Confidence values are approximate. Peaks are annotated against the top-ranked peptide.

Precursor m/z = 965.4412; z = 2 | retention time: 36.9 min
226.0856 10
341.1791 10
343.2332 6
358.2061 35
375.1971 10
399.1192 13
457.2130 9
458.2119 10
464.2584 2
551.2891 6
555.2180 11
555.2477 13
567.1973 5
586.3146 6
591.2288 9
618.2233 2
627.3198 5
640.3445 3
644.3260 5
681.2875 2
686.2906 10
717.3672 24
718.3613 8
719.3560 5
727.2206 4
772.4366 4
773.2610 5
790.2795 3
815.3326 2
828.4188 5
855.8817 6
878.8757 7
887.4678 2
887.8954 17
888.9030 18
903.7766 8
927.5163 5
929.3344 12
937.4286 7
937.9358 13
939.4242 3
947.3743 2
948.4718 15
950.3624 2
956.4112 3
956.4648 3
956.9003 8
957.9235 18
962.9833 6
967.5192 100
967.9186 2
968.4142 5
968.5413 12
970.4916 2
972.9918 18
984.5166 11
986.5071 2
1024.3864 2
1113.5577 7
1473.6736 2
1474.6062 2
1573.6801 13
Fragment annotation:
y3 +PNK 358.2061
y5 +EV 586.3146
y6 +M 717.3672
y8 +AV 887.4678
y9 +P 984.5166
y10 +E 1113.5577
y13 +DMN 1473.6736
b4 457.2130
y3-NH3 341.1791
y15-NH3(2+) 878.8757
b5-NH3 555.2180
b8-NH3 929.3344
internal PAVMEV 627.3198
Candidates, best first:
- GVWNDMNEPAVMEVPNK | highly likely
Chemical formula: C83H128N22O27S2
Precursor mass error: -4.3 ppm
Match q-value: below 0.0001
Measured neutral mass: 1928.868 Da
Order not fixed by the main ion series: G1-N4, D5-N7, A10-V11, E13-V14, P15-K17

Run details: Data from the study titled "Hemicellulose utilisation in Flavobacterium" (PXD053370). Organism(s): Flavobacterium sp. F52. Conditions of this sample: material: whole cells; medium: minimal A medium with glucose. Proteolysis was carried out with trypsin. Mass spectrometer used: Orbitrap Fusion.